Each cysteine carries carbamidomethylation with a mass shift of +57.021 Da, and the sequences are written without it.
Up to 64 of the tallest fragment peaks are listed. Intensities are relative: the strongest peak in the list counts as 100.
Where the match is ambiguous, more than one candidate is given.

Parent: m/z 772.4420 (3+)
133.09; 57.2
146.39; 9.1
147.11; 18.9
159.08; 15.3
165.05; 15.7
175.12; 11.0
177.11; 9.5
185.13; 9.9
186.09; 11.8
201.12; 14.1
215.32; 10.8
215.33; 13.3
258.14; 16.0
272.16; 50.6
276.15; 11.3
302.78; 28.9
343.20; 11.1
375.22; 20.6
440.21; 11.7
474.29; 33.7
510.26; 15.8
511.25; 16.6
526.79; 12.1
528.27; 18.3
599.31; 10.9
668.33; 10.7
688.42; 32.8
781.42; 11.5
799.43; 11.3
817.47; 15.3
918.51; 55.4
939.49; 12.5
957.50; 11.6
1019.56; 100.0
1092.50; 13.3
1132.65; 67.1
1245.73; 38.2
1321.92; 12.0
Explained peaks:
m/z 147.11: y1 +K
m/z 276.15: y2 +E
m/z 375.22: y3 +V
m/z 474.29: y4 +V
m/z 688.42: y6 +TL
m/z 817.47: y7 +E
m/z 918.51: y8 +T
m/z 1019.56: y9 +T
m/z 1132.65: y10 +L
m/z 1245.73: y11 +L
m/z 159.08: b2 +SA
m/z 272.16: b3 +L
m/z 343.20: b4 +A
m/z 528.27: b6 +NA
m/z 599.31: b7 +A
m/z 799.43: b9 +SI
m/z 957.50: b11 +AS
m/z 258.14: y2-H2O
m/z 440.21: b5-NH3
m/z 510.26: b6-H2O
m/z 511.25: b6-NH3
m/z 668.33: b8-H2O
m/z 781.42: b9-H2O
m/z 939.49: b11-H2O
m/z 185.13: internal AL
m/z 186.09: internal AN
m/z 201.12: internal SI
Likeliest peptide: SALANAASIASLLLTTETLVVEK
ID confidence: very high
Cleavages seen: 17 of 22
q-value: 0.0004
Order not shown by the fragments: S1-A2, N5-A6, S8-I9, A10-S11, T18-L19

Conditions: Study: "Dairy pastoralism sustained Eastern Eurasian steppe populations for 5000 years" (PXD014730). Sample conditions: organism: Homo sapiens (ancient); material: dental calculus; extract: demineralized, SP3 protein extraction. The peptides result from digestion with trypsin. The mass spectrometer was Q Exactive.